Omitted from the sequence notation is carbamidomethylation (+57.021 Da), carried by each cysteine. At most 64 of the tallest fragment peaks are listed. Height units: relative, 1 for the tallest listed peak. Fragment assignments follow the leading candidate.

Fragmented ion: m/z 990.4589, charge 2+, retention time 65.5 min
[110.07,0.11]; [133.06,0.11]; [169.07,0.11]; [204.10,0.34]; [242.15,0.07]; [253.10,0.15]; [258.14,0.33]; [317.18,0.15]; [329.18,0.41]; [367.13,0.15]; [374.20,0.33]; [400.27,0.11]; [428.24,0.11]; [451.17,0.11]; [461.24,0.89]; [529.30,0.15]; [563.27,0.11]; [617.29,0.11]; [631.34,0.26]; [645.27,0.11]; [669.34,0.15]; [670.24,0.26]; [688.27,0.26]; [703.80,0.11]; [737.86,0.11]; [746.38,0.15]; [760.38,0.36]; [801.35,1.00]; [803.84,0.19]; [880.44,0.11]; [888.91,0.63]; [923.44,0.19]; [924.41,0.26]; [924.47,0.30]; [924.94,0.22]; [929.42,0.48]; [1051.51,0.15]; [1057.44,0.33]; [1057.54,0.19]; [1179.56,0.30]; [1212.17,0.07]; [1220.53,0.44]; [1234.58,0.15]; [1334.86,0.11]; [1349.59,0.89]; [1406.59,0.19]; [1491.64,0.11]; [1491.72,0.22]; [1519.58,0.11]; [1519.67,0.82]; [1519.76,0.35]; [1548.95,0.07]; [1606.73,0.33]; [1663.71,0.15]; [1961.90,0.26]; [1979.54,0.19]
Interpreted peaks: 801.35 b7, 461.24 y5, 1349.59 b11, 1519.67 b13, 888.91 b16^2+, 929.42 b8, 1220.53 b10, 760.38 y8, 204.10 y2, 258.14 internal-GIS, 374.20 y4, 1606.73 b14, 1179.56 y11, 924.41 b17^2+, 631.34 y7, 688.27 b6, 923.44 y9, 1406.59 b12, 1051.51 y10, 253.10 b2, 317.18 y3, 1663.71 b15, 110.07 immonium H, 133.06 y1, 703.80 b12^2+, 242.15 internal-LQ
Putative peptide: DHNYSALQQYEGISGLAN, probability 99%
Molecular formula: C85H126N24O31
Monoisotopic mass: 1978.9021 Da
Measured neutral mass: 1978.903 Da
Peptide ends: one end was not made by the enzyme

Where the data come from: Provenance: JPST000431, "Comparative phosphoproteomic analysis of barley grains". Conditions of this sample: organism: Hordeum vulgare; material: seed embryo; extract: phosphopeptide enrichment (HAMMOC). The sample was digested using trypsin. Source instrument: TripleTOF 5600.